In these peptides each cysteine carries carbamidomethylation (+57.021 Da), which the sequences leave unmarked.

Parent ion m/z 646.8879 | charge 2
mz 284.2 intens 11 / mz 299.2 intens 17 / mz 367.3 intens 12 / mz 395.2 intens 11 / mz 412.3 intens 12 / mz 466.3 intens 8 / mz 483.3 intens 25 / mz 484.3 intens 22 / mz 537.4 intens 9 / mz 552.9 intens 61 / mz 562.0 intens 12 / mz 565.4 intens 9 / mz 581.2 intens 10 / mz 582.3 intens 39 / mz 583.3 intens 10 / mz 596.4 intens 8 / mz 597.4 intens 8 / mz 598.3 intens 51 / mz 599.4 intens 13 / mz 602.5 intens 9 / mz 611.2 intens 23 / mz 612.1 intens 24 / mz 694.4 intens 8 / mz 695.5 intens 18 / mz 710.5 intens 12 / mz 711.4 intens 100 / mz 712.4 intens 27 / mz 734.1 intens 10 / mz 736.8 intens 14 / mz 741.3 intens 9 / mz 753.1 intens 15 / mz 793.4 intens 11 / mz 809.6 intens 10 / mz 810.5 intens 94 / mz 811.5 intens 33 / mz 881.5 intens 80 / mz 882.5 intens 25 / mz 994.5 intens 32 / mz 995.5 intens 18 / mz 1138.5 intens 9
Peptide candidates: {"VAQLAVINSLEK(+8.01)": "secure"}
Calculated mass: 1291.7591 Da
Mass error: +1.7 ppm
Matched intensity: 81%
From protein: Neurofibromin (NF1, P21359)
Location: 207-218
Species: Homo sapiens
Order taken from the database: V1-A2, S9-L10
Fragment ions:
y2	284.2
b3	299.2
b4-NH3	395.2
b4	412.3
b5-NH3 or y4-H2O	466.3
b5	483.3
y4	484.3
y10-H2O^2+	552.9
y10^2+	562.0
b6-NH3	565.4
b6	582.3
b6 M+1	583.3
y5	598.3
y5 M+1	599.4
y6-NH3	694.4
b7	695.5
y6	711.4
y6 M+1	712.4
b8	809.6
y7	810.5
y7 M+1	811.5
y8	881.5
y8 M+1	882.5
y9	994.5
y9 M+1	995.5
b11	1138.5

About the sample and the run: This sample is of Homo sapiens origin. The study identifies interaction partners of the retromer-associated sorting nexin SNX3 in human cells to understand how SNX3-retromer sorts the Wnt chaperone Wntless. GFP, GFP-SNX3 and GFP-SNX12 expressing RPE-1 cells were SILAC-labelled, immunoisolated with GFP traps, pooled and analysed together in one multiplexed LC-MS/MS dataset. Experimental condition: strain: RPE-1; material: cell lysate; extract: GFP nanotrap immunoprecipitation; silac channels: GFP (light), GFP-SNX3 (medium), GFP-SNX12 (heavy). Protease used: trypsin. Spectra were acquired by CID fragmentation; the instrument was LTQ Orbitrap Velos. Fragment tolerance: 0.5 m/z.